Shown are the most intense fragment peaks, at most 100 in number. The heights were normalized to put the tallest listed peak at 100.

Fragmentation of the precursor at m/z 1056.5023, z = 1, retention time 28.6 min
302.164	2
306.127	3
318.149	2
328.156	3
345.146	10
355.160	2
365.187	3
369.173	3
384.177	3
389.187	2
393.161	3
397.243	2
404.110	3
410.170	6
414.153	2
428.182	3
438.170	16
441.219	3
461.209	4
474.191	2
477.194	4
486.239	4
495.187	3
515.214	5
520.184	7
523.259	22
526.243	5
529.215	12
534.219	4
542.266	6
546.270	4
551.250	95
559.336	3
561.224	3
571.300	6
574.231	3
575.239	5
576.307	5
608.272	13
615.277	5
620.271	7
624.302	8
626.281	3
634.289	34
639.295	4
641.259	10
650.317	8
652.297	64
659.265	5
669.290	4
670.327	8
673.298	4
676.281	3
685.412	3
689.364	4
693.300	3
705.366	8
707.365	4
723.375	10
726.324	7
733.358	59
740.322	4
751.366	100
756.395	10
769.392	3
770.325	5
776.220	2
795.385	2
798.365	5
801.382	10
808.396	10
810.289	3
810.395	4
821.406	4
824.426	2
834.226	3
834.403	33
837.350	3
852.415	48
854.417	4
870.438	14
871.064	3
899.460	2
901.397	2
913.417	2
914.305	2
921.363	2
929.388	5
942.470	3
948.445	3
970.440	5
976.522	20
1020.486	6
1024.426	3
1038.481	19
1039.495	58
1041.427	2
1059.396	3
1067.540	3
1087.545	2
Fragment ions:
756.40  y6
870.44  y7
438.17  b4
551.25  b5
652.30  b6
751.37  b7
852.42  b8
534.22  b5-NH3
634.29  b6-H2O
733.36  b7-H2O
834.40  b8-H2O
410.17  a4
523.26  a5
624.30  a6
723.38  a7
824.43  a8
1038.48  parent-H2O
302.16  int TVT
365.19  int NHL
Shortlist:
1. GENHLTVTW (0.99)
Mods: none | Formula: C47H69N13O15 | Theoretical neutral mass: 1055.5036 Da | Error: -8.1 ppm | Matched intensity: 57% | Bonds covered: 7 of 8 | Precursor neutral mass: 1055.495 Da | Residues whose order the peaks leave open: G1-E2

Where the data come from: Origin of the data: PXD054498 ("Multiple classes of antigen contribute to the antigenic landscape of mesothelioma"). In terms of species, the sample is from Homo sapiens. The sample: material: pleural effusion cells; clinical group: epithelioid malignant pleural mesothelioma; extract: HLA class I peptides (W6/32 immunoprecipitation). Note that the peptides were measured with no protease digestion. Instrument = Bruker Daltonics timsTOF series.